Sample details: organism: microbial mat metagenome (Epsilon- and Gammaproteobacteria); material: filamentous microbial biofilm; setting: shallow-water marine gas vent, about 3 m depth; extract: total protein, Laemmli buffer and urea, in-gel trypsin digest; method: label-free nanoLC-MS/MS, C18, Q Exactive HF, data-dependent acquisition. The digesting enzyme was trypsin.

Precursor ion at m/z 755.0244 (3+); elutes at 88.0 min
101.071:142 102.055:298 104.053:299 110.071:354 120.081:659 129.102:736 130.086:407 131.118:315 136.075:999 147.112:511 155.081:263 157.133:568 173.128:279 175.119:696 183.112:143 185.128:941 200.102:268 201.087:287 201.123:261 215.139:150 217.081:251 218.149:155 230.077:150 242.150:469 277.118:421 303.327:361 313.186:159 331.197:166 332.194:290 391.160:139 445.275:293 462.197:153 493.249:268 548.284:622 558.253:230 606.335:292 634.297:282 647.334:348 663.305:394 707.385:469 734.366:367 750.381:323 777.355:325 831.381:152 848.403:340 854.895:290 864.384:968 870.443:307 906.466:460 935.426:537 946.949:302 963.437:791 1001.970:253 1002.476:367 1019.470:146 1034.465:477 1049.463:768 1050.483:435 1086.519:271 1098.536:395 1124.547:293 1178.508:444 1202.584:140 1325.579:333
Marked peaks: immonium E = 102.055, immonium M = 104.053, y1-H2O = 129.102, y1-NH3 = 130.086, y1 = 147.112, a2 = 157.133, b2 = 185.128, y2-NH3 = 201.123, y2 = 218.149, y3 = 332.194, y4 = 445.275, y6 = 647.334, y7 = 734.366, y8-NH3 = 831.381, y8 = 848.403, y9 = 963.437, y10 = 1034.465, b10 = 1098.536
Proposed peptide: IANDLKNAEEMADNSSDLNAK
Match confidence: 99%
Also possible: -
Mods: none
Chemical formula: C91H151N27O38S
Calculated monoisotopic mass: 2262.0434 Da
Error: +3.5 ppm
Backbone bonds with an ion: 11 of 20
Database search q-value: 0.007
Neutral mass: 2262.051 Da
Termini: one end was not made by the enzyme
Order not fixed by the main ion series: I1-A2, N3-E10, S16-D17